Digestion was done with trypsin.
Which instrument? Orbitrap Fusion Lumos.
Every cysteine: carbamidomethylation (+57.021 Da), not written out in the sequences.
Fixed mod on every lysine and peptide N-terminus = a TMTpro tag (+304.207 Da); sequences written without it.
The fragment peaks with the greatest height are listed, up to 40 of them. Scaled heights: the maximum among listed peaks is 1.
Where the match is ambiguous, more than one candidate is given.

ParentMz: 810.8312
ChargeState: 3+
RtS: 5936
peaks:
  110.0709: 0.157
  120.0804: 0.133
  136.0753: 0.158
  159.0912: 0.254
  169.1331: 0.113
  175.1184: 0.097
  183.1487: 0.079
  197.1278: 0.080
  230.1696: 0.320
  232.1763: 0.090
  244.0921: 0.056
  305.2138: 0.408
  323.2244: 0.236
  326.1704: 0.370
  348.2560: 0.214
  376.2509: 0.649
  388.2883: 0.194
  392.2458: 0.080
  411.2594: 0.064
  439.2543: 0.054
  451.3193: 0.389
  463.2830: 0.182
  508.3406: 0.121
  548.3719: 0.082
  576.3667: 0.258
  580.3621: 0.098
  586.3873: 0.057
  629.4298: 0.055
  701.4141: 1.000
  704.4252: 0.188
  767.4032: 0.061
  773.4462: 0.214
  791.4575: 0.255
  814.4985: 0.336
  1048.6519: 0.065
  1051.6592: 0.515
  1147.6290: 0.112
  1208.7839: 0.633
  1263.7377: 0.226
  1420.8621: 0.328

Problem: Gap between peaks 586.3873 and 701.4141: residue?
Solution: The observed gap, 115.0268, agrees with the residue mass of aspartate (D), 115.0269.

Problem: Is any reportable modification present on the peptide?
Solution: No, nothing to report.

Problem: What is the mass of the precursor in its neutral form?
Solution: (m/z − 1.00728) × 3 = 2429.472 Da.

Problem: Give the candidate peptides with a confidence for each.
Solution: APLDIPVPDPVKEK
Certainty: firm, 99%

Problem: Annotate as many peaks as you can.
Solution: 701.4141: b4; 376.2509: b1; 1208.7839: y5; 305.2138: tag ion; 451.3193: y1; 326.1704: int PLD; 814.4985: b5; 1420.8621: y7; 348.2560: a1; 169.1331: int PV-CO; 580.3621: y2; 197.1278: int PV; 586.3873: b3; 629.4298: int PVK; 439.2543: int PLDI

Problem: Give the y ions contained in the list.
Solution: y1, y2, y5 and y7.

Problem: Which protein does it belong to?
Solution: Proteasome activator complex subunit 1 (Psme1, P97371), residues 59 to 72.

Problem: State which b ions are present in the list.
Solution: b1, b3, b4 and b5.

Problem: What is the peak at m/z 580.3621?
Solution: The peak at m/z 580.3621 comes from y2, that is, the last 2 residues (EK), charge 1+.